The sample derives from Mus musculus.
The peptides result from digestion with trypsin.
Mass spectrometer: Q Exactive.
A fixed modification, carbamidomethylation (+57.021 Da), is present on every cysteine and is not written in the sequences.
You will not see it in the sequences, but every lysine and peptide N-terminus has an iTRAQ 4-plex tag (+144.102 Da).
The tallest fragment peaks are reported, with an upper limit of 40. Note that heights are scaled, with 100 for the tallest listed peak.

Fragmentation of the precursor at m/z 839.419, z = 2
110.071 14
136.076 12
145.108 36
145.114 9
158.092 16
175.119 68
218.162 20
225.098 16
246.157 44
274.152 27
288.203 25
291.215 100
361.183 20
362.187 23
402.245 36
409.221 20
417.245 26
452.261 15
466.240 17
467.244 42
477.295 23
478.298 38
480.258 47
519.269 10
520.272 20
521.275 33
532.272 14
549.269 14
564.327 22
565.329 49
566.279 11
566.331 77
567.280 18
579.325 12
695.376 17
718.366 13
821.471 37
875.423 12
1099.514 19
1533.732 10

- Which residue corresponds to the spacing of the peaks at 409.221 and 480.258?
  Gap 71.037: alanine (A), residue mass 71.037.

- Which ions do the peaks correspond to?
  y1 +R = 175.119; y3 +LN = 402.245; y7 = 875.423; y9 +SH = 1099.514; b1 +T = 246.157; b2 +Y = 409.221; b3 +A = 480.258; b4 +V = 579.325; y1-NH3 = 158.092; a1 = 218.162; a3 = 452.261; imm H = 110.071; imm Y = 136.076; tag ion = 145.108

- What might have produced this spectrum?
  - TYAVSHTQEDLNR, probability 0.98

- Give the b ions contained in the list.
  b1, b2, b3 and b4.

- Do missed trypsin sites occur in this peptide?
  It has none.

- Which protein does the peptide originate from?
  UDP-glucuronosyltransferase 1A7 (Ugt1a7, Q6ZQM8), residues 76 to 88.

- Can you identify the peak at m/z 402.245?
  m/z 402.245 is y3: the last 3 residues (LNR), charge 1+.